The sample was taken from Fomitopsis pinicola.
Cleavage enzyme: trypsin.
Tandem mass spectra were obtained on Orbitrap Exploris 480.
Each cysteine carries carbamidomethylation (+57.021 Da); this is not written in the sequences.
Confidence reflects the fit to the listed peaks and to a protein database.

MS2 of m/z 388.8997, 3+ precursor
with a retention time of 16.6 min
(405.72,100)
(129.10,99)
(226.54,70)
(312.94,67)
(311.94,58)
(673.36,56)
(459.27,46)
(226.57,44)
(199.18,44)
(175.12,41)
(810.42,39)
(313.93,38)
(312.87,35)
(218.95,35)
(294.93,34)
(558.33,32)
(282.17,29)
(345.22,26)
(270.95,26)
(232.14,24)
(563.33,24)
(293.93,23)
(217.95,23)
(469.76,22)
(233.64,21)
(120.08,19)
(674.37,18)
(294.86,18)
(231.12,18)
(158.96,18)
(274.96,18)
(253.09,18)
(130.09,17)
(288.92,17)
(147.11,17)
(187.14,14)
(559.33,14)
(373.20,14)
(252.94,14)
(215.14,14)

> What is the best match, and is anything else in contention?
  LIKHDVNLGR, probability 0.99

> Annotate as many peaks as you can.
405.72: y7++, 459.27: y4+, 199.18: a2+, 175.12: y1+, 810.42: y7+, 558.33: y5+, 345.22: y3+, 232.14: y2+, 469.76: y8++